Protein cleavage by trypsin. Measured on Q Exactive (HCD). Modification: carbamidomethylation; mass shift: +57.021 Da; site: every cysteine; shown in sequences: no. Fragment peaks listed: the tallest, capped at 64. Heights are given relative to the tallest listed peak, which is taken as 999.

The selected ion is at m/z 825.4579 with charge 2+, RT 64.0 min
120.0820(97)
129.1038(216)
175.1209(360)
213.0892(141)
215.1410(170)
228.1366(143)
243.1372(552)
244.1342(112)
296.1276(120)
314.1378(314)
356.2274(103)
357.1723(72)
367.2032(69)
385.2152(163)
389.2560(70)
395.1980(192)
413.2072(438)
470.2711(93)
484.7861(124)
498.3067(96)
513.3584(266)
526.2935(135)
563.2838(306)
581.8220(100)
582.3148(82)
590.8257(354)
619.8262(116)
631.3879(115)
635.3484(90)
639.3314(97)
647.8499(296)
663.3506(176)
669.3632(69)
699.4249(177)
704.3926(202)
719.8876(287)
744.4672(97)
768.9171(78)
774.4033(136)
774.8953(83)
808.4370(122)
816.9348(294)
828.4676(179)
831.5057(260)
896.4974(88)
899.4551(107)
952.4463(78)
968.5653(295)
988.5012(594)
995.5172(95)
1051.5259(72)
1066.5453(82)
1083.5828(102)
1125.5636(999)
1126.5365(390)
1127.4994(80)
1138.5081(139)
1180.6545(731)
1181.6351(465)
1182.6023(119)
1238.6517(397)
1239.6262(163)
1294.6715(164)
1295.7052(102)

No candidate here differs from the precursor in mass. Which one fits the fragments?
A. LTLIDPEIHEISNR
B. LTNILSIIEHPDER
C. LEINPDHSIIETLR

The answer is LEINPDHSIIETLR, option C. The counts of b and y ions that match are 3 for A, 3 for B and 14 for C.

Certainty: 0.99
Peak assignments: 175.1209 is y1 +R, 389.2560 is y3 +TL, 631.3879 is y5 +IE, 744.4672 is y6 +I, 831.5057 is y7 +S, 968.5653 is y8 +H, 484.7861 is y8++, 1083.5828 is y9 +D, 1180.6545 is y10 +P, 590.8257 is y10++, 647.8499 is y11++ +N, 704.3926 is y12++ +I, 768.9171 is y13++ +E, 243.1372 is b2 +LE, 356.2274 is b3 +I, 470.2711 is b4 +N, 581.8220 is y10-H2O++, 582.3148 is y10-NH3++, 639.3314 is y11-NH3++, 215.1410 is a2, 816.9348 is prec-NH3++, 663.3506 is int PDHSII